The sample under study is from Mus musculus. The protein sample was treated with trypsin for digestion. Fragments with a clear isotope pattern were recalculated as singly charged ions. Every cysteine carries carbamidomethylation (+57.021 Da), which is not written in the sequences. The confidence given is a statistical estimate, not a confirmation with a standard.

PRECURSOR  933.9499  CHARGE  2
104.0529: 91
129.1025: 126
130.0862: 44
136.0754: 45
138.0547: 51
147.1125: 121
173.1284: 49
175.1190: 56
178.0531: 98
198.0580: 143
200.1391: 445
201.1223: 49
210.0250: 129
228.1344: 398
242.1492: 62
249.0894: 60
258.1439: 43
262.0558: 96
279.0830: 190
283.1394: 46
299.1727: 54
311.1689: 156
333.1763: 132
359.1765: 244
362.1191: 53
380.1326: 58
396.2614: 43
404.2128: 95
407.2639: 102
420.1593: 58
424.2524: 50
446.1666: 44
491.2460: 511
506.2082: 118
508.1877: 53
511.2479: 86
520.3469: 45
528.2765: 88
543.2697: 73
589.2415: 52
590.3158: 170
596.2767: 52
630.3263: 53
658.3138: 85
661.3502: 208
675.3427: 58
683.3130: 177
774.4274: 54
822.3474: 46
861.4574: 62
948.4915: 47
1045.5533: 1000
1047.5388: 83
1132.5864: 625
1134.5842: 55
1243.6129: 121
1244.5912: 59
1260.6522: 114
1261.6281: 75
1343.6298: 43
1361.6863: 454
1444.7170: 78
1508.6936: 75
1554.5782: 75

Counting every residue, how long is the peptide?
Length: 18 residues.

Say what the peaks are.
147.1125 -> y1, 333.1763 -> y3, 404.2128 -> y4, 491.2460 -> y5, 590.3158 -> y6, 661.3502 -> y7, 774.4274 -> y8, 861.4574 -> y9, 948.4915 -> y10, 1045.5533 -> y11, 1132.5864 -> y12, 1260.6522 -> y13, 1361.6863 -> y14, 228.1344 -> b2, 359.1765 -> b3, 506.2082 -> b4, 822.3474 -> b7, 129.1025 -> y1-H2O, 130.0862 -> y1-NH3, 258.1439 -> y2-H2O, 1243.6129 -> y13-NH3, 1444.7170 -> y15-CH4SO, 589.2415 -> b5-H2O, 200.1391 -> a2, 173.1284 -> int SL-CO, 201.1223 -> int SL, 249.0894 -> int M(ox)T, 279.0830 -> int MM(ox), 362.1191 -> int MM(ox)T-H2O, 380.1326 -> int MM(ox)T, 508.1877 -> int MM(ox)TQ, 104.0529 -> Imm-M

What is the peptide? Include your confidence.
NIMM(ox)TQSPSSLAVSAGEK
Match probability: 0.98

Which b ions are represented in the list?
b2, b3, b4 and b7.

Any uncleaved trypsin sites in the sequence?
No site was missed.

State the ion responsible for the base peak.
The ion at m/z 1045.5533 is y11, corresponding to the last 11 residues (PSSLAVSAGEK), charge 1+.